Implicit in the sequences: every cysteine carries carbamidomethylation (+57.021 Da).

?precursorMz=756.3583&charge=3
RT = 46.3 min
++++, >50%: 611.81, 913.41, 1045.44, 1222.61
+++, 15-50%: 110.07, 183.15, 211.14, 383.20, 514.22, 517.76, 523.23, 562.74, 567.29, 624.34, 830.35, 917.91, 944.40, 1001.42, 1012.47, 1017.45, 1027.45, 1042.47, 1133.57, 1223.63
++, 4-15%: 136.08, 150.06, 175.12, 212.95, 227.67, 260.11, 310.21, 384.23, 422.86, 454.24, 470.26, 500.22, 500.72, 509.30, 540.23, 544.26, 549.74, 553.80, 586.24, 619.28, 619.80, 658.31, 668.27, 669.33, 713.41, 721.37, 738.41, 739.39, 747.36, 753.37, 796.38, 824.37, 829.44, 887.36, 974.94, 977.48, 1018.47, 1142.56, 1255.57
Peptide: RGGICNGDGGTPLVCEGLAHGVA
Match confidence: confident
Modified residues: only the fixed ones; Bond coverage: 13 of 22; From protein: Azurocidin (AZU1, P20160); Protein positions: 193-215; Species: Homo sapiens; Peptide ends: one end was not made by the enzyme
Peak labels: 1045.44 = b11 | 913.41 = y9 | 611.81 = y12²⁺ | 1222.61 = y12 | 944.40 = b10 | 1012.47 = y10 | 1017.45 = a11 | 624.34 = y7 | 183.15 = int(PL-CO) | 830.35 = b8 | 211.14 = int(PL) | 562.74 = b12-H2O²⁺ | 383.20 = y4 | 514.22 = b11-H2O²⁺ | 523.23 = b11²⁺ | 1027.45 = b11-H2O | 110.07 = immonium H | 753.37 = y8 | 887.36 = b9 | 658.31 = b6 | 454.24 = y5 | 1255.57 = b13 | 544.26 = b5 | 1018.47 = y21-H2O²⁺ | 384.23 = b4 | 619.28 = b13-H2O²⁺ | 669.33 = b14-NH3²⁺ | 796.38 = y17-H2O²⁺ | 260.11 = int(VC)

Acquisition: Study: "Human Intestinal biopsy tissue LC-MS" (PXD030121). Species: Homo sapiens. Conditions of this sample: material: colon biopsy tissue; clinical group: severe ulcerative colitis; treatment: none (no infliximab history). The enzyme used for digestion was trypsin. Recorded with HCD fragmentation (instrument: Orbitrap Exploris 480).